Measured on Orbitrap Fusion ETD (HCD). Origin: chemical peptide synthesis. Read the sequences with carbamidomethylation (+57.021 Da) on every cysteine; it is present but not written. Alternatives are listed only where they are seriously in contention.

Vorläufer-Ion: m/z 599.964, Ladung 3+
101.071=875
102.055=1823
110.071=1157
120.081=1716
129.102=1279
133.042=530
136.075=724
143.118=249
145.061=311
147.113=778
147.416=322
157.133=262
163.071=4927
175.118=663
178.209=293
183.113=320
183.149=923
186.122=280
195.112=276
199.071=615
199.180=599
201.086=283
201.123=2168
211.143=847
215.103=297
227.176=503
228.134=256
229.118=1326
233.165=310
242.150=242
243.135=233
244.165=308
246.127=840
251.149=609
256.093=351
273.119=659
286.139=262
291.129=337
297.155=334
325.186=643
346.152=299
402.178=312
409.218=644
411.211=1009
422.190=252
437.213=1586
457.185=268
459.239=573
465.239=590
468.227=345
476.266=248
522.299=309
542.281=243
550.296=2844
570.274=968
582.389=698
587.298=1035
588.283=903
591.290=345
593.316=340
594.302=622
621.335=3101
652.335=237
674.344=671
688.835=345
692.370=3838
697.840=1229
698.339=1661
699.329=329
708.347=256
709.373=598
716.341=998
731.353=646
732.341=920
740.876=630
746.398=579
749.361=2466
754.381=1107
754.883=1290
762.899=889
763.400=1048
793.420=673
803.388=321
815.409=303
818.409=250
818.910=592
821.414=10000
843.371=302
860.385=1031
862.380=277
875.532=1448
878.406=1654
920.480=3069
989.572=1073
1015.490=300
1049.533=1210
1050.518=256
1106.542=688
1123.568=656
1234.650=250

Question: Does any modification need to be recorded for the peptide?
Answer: No, none to report.

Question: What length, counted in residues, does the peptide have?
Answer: Number of residues: 17.

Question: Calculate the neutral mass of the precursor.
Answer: Subtract 1.00728 from the m/z and multiply the result by 3: 1796.870 Da.

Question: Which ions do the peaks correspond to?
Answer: y2 +SG 163.071, y3 +Q 291.129, y7 749.361, y8 +E 878.406, b2 +DL 229.118, b4 +AH 437.213, b5 +L 550.296, b6 +A 621.335, b7 +A 692.370, b8 +E 821.414, b8 2+ 411.211, b9 +V 920.480, b10 +E 1049.533, b11 +G 1106.542, b12 +K 1234.650, b13 2+ +C 697.840, b14 2+ +L 754.381, b15 2+ +Q 818.409, y2-H2O 145.061, y3-H2O 273.119, y7-H2O 731.353, y7-NH3 732.341, y8-H2O 860.385, b13-H2O 2+ 688.835, a2 201.123, a4 409.218, a5 522.299, a8 793.420, int GK 186.122, int AE 201.086, int LQ 242.150, int HL 251.149, int VEG 286.139, int GKC 346.152, int CLQ 402.178, int GKCL 459.239, imm. Q 101.071, imm. E 102.055, imm. H 110.071, imm. C(cam) 133.042, b13 2+ isotope 698.339, b14 2+ isotope 754.883

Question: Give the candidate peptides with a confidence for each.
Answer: DLAHLAAEVEGKCLQSG [0.99]

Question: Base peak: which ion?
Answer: The signal at m/z 821.414 corresponds to b8, namely the first 8 residues (DLAHLAAE), charge 1+.